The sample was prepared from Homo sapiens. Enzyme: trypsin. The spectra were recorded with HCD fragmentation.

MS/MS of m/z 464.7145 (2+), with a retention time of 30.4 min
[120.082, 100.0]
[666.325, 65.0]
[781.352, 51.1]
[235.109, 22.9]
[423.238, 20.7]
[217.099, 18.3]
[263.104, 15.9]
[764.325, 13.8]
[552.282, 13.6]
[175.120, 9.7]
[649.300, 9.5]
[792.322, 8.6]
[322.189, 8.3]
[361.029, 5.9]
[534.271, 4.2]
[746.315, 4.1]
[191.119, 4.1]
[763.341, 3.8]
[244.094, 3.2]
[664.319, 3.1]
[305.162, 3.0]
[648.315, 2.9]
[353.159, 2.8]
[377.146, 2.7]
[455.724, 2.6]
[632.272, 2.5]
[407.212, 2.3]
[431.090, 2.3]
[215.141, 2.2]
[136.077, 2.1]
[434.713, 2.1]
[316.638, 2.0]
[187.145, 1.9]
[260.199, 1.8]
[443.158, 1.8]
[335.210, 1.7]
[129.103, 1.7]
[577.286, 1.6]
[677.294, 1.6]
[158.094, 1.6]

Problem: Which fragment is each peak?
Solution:
* 175.120 = y1 +R
* 322.189 = y2 +F
* 423.238 = y3 +T
* 552.282 = y4 +E
* 666.325 = y5 +N
* 781.352 = y6 +D
* 263.104 = b2 +FD
* 377.146 = b3 +N
* 158.094 = y1-NH3
* 305.162 = y2-NH3
* 534.271 = y4-H2O
* 648.315 = y5-H2O
* 649.300 = y5-NH3
* 763.341 = y6-H2O
* 764.325 = y6-NH3
* 235.109 = a2
* 244.094 = internal NE
* 120.082 = imm F

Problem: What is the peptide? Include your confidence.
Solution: FDNETFR, 0.99

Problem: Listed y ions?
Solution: y1, y2, y3, y4, y5 and y6.

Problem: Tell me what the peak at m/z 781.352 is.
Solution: m/z 781.352 corresponds to y6, i.e. the last 6 residues (DNETFR), charge 1+.

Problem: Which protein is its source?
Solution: Bone morphogenetic protein 7 (BMP7, P18075), residues 185 to 191.

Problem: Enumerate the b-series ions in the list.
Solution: b2 and b3.